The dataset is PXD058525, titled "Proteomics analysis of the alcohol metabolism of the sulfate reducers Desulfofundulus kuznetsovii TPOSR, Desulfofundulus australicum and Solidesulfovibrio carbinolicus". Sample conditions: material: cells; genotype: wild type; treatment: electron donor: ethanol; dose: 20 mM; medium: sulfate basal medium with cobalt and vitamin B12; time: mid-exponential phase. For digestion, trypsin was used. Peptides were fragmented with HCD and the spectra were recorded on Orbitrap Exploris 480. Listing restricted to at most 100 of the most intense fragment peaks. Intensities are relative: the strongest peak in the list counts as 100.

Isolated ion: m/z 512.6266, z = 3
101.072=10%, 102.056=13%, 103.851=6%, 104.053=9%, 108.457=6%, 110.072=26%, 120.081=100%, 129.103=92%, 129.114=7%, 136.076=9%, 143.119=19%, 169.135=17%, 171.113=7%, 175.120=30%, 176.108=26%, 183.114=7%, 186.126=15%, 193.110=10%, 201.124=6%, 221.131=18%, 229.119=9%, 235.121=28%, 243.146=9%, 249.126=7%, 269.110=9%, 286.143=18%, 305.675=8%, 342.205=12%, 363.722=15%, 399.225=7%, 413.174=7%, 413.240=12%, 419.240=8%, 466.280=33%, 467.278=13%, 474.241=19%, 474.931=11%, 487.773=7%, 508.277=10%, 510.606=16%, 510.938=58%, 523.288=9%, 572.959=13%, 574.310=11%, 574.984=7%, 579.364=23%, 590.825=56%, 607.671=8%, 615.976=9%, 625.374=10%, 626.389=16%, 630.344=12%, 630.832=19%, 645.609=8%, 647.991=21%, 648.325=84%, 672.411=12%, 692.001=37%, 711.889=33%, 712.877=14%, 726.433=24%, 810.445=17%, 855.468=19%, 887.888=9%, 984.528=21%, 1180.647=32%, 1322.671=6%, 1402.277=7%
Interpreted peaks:
  175.120 y1
  466.280 y3
  579.364 y4
  726.433 y5
  363.722 y5^2
  855.468 y6
  984.528 y7
  1180.647 y9
  590.825 y9^2
  711.889 y12^2
  474.931 y12^3
  171.113 b2
  810.445 b8
  419.240 y6-18^2
  143.119 a2
  243.146 GGK internal
  102.056 immonium E
  120.081 immonium F
  129.114 immonium R
  136.076 immonium Y
Top hit: LGGKPVEEFLYKR
Certainty: 99%
Alternative assignments: -
Mods: none | Formula: C72H114N18O19 | Theoretical neutral mass: 1534.8508 Da | Mass error: +4.7 ppm | Cleavages seen: 9 of 12 | Protein: Phosphoesterase (C3Y92_02905, A0A4P6HIM3) | Location: 308-320 | Precursor neutral mass: 1534.858 Da